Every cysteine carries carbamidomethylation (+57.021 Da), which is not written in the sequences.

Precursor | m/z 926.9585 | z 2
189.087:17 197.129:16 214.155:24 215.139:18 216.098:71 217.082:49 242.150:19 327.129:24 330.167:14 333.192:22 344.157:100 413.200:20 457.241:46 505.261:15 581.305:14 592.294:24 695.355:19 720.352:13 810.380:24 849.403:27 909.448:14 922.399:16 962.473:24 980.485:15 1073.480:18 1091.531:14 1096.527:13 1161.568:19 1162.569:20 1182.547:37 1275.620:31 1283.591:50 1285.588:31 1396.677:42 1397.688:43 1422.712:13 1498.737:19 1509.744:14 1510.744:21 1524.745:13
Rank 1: SQQILTSDAVDNTFWK (confidence 0.99)
Mods: none
Elemental formula: C82H125N21O28
Theoretical neutral mass: 1851.9003 Da
Share of listed intensity explained: 61%
Bond coverage: 11 of 15
Neutral mass: 1851.902 Da
What each peak is: 333.192 (y(2)) | 581.305 (y(4)) | 695.355 (y(5)) | 810.380 (y(6)) | 909.448 (y(7)) | 980.485 (y(8)) | 1182.547 (y(10)) | 1283.591 (y(11)) | 1396.677 (y(12)) | 216.098 (b(2)) | 344.157 (b(3)) | 457.241 (b(4)) | 962.473 (y(8)-H2O) | 327.129 (b(3)-NH3) | 189.087 (internal TS) | 197.129 (internal LT-H2O) | 214.155 (internal QI-CO) | 215.139 (internal LT) | 242.150 (internal QI) | 1397.688 (y(12) isotope)
Probable co-eluting peptide: SEITFNAQLEQSTEQK, charge 2, m/z 926.95; its peaks: 217.082 (b(2)) | 330.167 (b(3)) | 505.261 (y(4)) | 592.294 (y(5)) | 720.352 (y(6)) | 1275.620 (y(11))

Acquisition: Proteolysis was carried out with trypsin. Fragmented by HCD.